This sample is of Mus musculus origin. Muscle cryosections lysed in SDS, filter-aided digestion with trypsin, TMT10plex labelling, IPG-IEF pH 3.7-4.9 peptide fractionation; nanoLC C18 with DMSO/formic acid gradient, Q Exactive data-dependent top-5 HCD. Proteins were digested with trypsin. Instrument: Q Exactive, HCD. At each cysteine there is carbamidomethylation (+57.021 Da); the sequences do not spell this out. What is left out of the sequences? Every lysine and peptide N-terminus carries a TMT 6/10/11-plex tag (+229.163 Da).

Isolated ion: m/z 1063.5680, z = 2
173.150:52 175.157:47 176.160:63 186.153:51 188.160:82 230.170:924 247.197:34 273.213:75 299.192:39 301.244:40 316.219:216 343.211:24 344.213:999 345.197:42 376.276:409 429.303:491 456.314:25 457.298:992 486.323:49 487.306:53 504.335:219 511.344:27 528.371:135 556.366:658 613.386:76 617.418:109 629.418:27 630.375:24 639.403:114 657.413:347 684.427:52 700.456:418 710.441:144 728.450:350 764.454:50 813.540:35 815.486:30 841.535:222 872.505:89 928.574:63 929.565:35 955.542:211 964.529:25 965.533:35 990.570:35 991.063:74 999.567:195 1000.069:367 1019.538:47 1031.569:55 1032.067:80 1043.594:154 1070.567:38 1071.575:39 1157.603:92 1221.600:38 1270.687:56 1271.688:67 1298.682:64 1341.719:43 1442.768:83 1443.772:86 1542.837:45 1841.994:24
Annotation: 376.276 y1 +K; 504.335 y2 +Q; 617.418 y3 +L; 764.454 y4 +M(+15.99); 344.213 b1 +N; 457.298 b2 +L; 556.366 b3 +V; 657.413 b4 +T; 728.450 b5 +A; 841.535 b6 +L; 928.574 b7 +S; 1043.594 b8 +D; 486.323 y2-18; 487.306 y2-17; 815.486 y5-64; 872.505 y6-64; 1019.538 y7-64; 1221.600 y9-64; 639.403 b4-18; 710.441 b5-18; 1298.682 b11-64; 316.219 a1; 429.303 a2; 528.371 a3; 629.418 a4; 700.456 a5; 813.540 a6; 1031.569 prec-64^2; 230.170 tag ion; 1032.067 prec-64^2 isotope
Sequence: NLVTALSDM(+15.99)GDM(+15.99)LQK
Estimated probability: 99%
Alternative assignments: nothing close
Precursor mass error: +2.3 ppm
Explained intensity: 77%
Bond coverage: 12 of 14
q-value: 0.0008
Protein match: Collagen alpha-1(XV) chain (Col15a1, O35206)
Position in protein: 1112-1126
Neutral mass: 2125.121 Da